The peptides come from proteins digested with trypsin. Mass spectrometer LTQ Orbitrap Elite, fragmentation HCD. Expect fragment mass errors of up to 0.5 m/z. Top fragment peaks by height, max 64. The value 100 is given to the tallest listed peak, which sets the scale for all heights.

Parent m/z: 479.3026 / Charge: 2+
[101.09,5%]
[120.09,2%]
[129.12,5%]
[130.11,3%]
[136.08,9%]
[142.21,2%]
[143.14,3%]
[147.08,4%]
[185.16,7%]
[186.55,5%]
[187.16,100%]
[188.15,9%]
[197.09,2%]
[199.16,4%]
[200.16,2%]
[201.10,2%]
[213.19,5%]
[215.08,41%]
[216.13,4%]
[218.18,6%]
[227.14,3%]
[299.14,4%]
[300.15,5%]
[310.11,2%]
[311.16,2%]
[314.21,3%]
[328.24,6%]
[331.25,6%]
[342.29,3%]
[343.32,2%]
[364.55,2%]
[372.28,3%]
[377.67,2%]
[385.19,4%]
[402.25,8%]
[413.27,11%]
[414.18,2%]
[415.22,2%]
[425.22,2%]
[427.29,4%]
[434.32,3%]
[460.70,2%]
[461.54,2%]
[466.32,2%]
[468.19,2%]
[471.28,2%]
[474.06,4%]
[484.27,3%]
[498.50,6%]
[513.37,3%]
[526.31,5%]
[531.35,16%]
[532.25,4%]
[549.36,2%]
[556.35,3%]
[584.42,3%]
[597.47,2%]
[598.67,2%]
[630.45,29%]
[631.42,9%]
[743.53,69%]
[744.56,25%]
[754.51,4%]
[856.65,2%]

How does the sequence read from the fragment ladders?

Converting the precursor at m/z 479.3026 (2+) to neutral mass gives 956.591 Da.

We read the y series from the C-terminus, starting from water plus a proton (19.018):
y1 147.08: +128.06 = K/Q
y2 218.18: +71.10 = A
y3 331.25: +113.07 = L/I
y4 402.25: +71.00 = A
y5 531.35: +129.10 = E
y6 630.45: +99.10 = V
y7 743.53: +113.08 = L/I
y8 856.65: +113.12 = L/I
From the last y ion to the intact peptide (MH+): 100.95 = T

The b ions, taken from the N-terminus, build up from a proton (1.007):
b2 215.08: +214.07 = a gap that could be D + V, or L/I + T
b3 328.24: +113.16 = L/I
b4 427.29: +99.05 = V
b5 556.35: +129.06 = E

The matched peptide is TLLVEALAK, calculated mass 956.591 Da. The ladders do not distinguish L from I or K from Q.

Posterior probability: 0.99
Annotation:
129.12	y1-H2O
147.08	y1
187.16	a2
197.09	b2-H2O
215.08	b2
218.18	y2
314.21	y3-NH3
328.24	b3
331.25	y3
372.28	y7^2+
402.25	y4
427.29	b4
513.37	y5-H2O
531.35	y5
532.25	y5 isotope
556.35	b5
630.45	y6
631.42	y6 isotope
743.53	y7
744.56	y7 isotope
856.65	y8